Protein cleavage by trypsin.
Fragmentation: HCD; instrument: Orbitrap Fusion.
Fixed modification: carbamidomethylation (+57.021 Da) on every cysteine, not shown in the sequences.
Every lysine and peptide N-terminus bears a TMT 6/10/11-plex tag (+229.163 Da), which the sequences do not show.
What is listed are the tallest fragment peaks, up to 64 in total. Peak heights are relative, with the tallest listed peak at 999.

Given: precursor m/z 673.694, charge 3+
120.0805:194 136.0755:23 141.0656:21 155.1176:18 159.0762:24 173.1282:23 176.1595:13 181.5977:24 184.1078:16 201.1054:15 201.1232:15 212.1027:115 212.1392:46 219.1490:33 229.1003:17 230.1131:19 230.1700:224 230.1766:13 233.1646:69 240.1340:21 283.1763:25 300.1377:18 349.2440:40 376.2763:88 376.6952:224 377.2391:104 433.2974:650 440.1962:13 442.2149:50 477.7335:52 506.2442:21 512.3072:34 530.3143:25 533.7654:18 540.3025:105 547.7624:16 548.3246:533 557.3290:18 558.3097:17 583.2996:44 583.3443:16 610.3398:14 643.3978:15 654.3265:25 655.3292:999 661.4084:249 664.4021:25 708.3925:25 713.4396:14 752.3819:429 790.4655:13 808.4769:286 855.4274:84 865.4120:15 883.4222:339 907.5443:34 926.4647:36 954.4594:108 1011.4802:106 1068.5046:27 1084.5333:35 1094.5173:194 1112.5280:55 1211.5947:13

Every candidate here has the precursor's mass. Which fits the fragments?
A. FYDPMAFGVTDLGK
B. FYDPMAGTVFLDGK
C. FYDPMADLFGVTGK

B, peptide FYDPMAGTVFLDGK. Counting the matched b and y ions gives 9 for A, 15 for B and 8 for C.

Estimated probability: 0.99
Fragment annotation: 120.0805 [imm. F], 136.0755 [imm. Y], 141.0656 [internal GT-H2O], 159.0762 [internal GT], 173.1282 [internal TV-CO], 201.1054 [internal PM-CO], 201.1232 [internal TV], 212.1027 [internal AGT-H2O], 229.1003 [internal PM], 230.1131 [internal AGT], 230.1700 [tag ion], 300.1377 [internal PMA], 349.2440 [a1], 376.2763 [y1], 377.2391 [b1], 433.2974 [y2], 512.3072 [a2], 530.3143 [y3-H2O], 540.3025 [b2], 548.3246 [y3], 643.3978 [y4-H2O], 655.3292 [b3], 661.4084 [y4], 752.3819 [b4], 790.4655 [y5-H2O], 808.4769 [y5], 855.4274 [a5], 865.4120 [b5-H2O], 883.4222 [b5], 907.5443 [y6], 926.4647 [a6], 954.4594 [b6], 1011.4802 [b7], 1084.5333 [a8], 1094.5173 [b8-H2O], 1112.5280 [b8], 1211.5947 [b9]